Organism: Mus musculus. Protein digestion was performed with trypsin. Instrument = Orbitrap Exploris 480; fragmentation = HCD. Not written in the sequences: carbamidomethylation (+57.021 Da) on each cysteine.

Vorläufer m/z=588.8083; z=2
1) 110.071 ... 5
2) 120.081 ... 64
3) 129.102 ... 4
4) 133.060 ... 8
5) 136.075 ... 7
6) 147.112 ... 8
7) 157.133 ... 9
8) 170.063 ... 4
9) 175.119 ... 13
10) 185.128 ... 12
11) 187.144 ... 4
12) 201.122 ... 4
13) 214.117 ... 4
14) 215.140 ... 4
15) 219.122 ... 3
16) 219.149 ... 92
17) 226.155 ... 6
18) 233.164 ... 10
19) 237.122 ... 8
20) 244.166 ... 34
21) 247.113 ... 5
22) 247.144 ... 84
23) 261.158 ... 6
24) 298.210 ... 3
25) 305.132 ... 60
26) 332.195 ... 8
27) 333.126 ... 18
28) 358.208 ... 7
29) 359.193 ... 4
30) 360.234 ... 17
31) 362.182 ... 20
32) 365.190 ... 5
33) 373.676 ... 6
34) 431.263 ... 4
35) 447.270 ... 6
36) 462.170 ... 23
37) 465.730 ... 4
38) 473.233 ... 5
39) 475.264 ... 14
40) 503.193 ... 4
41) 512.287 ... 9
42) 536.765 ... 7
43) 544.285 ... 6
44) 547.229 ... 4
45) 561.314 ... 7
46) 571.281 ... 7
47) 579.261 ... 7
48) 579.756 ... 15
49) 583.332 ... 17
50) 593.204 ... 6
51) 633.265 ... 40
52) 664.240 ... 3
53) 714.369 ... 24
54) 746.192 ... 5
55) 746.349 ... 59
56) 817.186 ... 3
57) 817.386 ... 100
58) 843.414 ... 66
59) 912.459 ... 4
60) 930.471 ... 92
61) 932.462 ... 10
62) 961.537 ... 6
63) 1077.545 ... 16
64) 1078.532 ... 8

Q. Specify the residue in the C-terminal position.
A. It is lysine (K).

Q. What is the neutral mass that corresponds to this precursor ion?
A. 1175.602 Da, calculated as (m/z − 1.00728) × 2.

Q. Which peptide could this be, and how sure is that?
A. {"VFLALCDNPK": "confident, 99%"}

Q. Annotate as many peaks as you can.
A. y1 = 147.112; y2 = 244.166; y3 = 358.208; y4 = 473.233; y5 = 633.265; y6 = 746.349; y6(2+) = 373.676; y7 = 817.386; y8 = 930.471; y9 = 1077.545; b2 = 247.144; b4 = 431.263; y1-18 = 129.102; y2-18 = 226.155; y8-18 = 912.459; a2 = 219.149; int(LA-28) = 157.133; int(LA) = 185.128; int(FL-28) = 233.164; int(FL) = 261.158; int(LAL) = 298.210; int(FLA) = 332.195; int(LCDN) = 503.193; imm F = 120.081

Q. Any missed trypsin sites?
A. No missed cleavages.

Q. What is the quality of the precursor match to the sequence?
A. Calc. m/z 588.8077, error +1.0 ppm.